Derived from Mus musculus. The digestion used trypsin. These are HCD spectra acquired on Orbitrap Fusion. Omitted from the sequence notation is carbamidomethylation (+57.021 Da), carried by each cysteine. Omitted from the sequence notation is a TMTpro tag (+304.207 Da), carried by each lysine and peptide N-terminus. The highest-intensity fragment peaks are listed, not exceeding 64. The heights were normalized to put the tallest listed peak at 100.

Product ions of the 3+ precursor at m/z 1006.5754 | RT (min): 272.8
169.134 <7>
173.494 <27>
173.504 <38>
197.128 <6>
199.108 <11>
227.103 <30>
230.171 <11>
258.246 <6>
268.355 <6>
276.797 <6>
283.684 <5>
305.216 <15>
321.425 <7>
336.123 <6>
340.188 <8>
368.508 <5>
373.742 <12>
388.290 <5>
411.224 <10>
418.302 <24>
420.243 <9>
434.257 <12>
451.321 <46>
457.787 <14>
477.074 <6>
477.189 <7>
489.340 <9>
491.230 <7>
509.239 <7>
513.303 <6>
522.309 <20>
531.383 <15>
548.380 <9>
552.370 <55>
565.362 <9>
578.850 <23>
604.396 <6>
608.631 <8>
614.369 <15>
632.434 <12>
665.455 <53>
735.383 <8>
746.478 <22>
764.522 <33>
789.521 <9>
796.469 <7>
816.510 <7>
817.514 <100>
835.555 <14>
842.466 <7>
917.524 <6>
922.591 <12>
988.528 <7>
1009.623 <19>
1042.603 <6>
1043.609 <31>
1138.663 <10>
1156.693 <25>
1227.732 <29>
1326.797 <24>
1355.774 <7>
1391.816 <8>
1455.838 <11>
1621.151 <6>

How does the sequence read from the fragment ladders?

Taking the precursor at m/z 1006.5754 with its charge of 3+, we get a neutral mass of 3016.704 Da.

We read the y series from the C-terminus, starting from water plus a proton (19.018):
y1 451.321: +432.303 = K(+304.21)
y2 552.370: +101.049 = T
y3 665.455: +113.085 = L/I
y4 764.522: +99.067 = V
y5 835.555: +71.033 = A
y6 922.591: +87.036 = S
y7 1009.623: +87.032 = S
y8 1138.663: +129.040 = E
y? 1391.816: +253.153 = a gap (could be P + R, in either order)
Going from the last y ion to the whole peptide (MH+): 1625.90 = an unread stretch

b series, reading in from the N-terminus, initial value a proton (1.007):
b1 418.302: +417.295 = L/I with the terminal +304.21
b2 531.383: +113.081 = L/I
b3 632.434: +101.051 = T
b? 746.478: +114.044 = a gap consistent with N, or G + G
b? 817.514: +71.036 = A
b? 1043.609: +226.095 = a gap (could be E + P, in either order)
b? 1156.693: +113.084 = L/I
b? 1227.732: +71.039 = A
b? 1326.797: +99.065 = V
b? 1455.838: +129.041 = E

Given the precursor mass, the b ion at 1455.838 and the y ion at 1391.816 break bonds that are 171.06 apart: a gap (could be G + N, in either order)

Putting the steps together: LLT[114.044 Da]A[226.095 Da]LAVE[171.06 Da][253.153 Da]ESSAVLTK. This is not a full sequence. Mass does not tell L from I, so L stands for either.

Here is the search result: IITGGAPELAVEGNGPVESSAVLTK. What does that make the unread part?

The gap of 114.044 is GG, calculated 114.043.
The gap of 226.095 is PE, calculated 226.095.
The gap of 171.06 is GN, calculated 171.064.
The gap of 253.153 is GPV, calculated 253.143.
Whole peptide: calculated 3016.694 Da, measured 3016.704.

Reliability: 99%
Fragment assignments:
y1: 451.321
y2: 552.370
y3: 665.455
y4: 764.522
y5: 835.555
y6: 922.591
y7: 1009.623
y8: 1138.663
y11: 1391.816
b1: 418.302
b2: 531.383
b3: 632.434
b5: 746.478
b6: 817.514
b8: 1043.609
b9: 1156.693
b10: 1227.732
b11: 1326.797
b12: 1455.838
a6: 789.521
internal PV-28: 169.134
internal PV: 197.128
internal PE-28: 199.108
internal PE: 227.103
internal PEL: 340.188
internal APEL: 411.224
cleaved tag: 305.216